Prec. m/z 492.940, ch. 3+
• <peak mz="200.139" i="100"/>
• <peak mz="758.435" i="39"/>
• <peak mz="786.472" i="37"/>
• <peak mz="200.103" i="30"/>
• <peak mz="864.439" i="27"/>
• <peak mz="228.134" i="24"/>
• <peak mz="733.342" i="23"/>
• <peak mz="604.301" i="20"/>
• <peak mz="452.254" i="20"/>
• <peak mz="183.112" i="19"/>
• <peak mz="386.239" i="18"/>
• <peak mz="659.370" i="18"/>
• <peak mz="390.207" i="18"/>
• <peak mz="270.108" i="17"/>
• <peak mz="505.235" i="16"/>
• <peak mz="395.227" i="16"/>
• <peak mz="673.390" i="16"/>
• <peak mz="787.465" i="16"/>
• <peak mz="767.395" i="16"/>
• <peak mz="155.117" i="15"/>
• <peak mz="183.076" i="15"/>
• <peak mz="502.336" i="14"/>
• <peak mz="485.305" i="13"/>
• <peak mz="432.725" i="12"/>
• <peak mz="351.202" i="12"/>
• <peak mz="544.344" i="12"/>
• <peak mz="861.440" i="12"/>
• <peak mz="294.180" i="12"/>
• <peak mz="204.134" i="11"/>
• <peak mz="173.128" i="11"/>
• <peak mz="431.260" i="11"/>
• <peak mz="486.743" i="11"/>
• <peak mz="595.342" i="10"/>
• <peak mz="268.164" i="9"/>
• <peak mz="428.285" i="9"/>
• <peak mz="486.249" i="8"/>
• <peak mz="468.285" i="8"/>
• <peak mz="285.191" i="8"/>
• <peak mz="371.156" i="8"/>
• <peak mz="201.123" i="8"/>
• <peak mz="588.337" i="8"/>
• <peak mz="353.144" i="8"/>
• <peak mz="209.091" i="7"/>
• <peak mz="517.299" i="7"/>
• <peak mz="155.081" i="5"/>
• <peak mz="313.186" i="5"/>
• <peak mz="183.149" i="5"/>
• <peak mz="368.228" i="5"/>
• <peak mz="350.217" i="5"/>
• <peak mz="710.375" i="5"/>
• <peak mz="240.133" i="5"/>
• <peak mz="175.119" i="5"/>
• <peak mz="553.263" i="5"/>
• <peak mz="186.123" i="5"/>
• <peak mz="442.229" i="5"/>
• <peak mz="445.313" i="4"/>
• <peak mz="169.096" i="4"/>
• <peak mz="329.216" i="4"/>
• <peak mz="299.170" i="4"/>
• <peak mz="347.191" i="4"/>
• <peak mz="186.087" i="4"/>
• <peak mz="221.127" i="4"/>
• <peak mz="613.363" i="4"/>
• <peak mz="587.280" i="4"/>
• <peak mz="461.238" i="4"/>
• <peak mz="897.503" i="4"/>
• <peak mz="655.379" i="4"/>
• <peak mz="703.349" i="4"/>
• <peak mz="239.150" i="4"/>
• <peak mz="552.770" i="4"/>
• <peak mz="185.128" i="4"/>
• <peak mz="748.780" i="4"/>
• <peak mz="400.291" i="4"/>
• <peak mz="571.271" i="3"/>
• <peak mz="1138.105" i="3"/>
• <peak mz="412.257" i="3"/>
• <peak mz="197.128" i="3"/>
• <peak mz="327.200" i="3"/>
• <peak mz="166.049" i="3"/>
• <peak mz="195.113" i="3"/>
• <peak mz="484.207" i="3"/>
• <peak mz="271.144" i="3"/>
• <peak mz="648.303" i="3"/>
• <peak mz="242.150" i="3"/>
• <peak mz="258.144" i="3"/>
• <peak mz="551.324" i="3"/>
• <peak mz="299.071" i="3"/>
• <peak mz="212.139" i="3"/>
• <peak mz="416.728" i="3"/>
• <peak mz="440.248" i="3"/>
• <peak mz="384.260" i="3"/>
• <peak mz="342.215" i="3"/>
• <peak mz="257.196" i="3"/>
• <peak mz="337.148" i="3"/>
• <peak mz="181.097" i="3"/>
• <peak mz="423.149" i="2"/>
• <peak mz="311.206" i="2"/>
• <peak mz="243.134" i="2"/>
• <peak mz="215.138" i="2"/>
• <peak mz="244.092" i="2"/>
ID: (cam)-KVTVQPGDTVTFK
Chance of being right: 55%
Other possibilities: K(cam)VTVQPGDTVTFK, probability 35%
The site of the modification is ambiguous.
Measured neutral mass: 1475.798 Da
Matched peaks, assuming the first:
- 864.439: y8
- 386.239: b3
- 395.227: y3
- 767.395: y7
- 485.305: b4
- 432.725: y8++
- 294.180: y2
- 595.342: y5
- 268.164: b2-NH3
- 468.285: b4-NH3
- 285.191: b2
- 368.228: b3-H2O
- 710.375: y6
- 186.123: b1
- 613.363: b5
- 257.196: a2

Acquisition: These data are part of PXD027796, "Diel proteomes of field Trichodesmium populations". Digestion protease: trypsin. For these measurements the instrument was Q Exactive HF.